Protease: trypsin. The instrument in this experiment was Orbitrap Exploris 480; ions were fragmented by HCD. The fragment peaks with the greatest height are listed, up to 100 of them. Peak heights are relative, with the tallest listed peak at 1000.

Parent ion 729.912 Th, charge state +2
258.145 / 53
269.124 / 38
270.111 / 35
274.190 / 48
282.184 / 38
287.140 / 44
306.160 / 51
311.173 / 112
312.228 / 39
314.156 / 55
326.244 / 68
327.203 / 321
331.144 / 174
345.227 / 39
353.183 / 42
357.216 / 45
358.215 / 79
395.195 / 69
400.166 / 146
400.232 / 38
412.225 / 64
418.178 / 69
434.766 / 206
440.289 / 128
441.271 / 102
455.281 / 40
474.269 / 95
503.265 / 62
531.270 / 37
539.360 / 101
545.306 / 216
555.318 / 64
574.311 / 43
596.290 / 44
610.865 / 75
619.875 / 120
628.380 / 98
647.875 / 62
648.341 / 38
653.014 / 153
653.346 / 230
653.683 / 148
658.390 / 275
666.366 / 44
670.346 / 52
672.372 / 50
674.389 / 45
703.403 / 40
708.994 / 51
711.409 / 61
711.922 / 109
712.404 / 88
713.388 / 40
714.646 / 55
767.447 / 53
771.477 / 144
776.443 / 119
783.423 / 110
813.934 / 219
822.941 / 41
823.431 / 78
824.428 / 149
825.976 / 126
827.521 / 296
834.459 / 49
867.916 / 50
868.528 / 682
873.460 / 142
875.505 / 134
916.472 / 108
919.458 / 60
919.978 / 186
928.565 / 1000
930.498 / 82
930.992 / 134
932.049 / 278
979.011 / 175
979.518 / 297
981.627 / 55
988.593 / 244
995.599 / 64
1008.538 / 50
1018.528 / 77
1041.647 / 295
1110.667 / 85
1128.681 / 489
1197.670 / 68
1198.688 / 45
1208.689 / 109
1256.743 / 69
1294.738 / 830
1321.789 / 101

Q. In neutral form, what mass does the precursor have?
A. It is 1457.809 Da, since (m/z − 1.00728) × 2 gives that value.

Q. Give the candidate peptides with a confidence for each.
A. MAQSLTVPLLVMR
Match probability: 0.99

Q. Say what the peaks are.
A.
mz,ion
306.16,y_2
326.24,internal-LLV
331.14,b_3
400.17,b_4-H2O
418.18,b_4
619.88,y_11-H2O^2
827.52,y_7
928.57,y_8
1041.65,y_9
1110.67,y_10-H2O
1128.68,y_10
1256.74,y_11
Probably mixed in: NVILVVEKPSELPLIAEVAR, 3+, precursor 730.43. Ions: b_3 327.20, y_3 345.23, b_4 440.29, y_4 474.27, b_5 539.36, y_5 545.31, y_6 658.39, y_7 771.48, y_8 868.53, b_11 1208.69, y_12 1294.74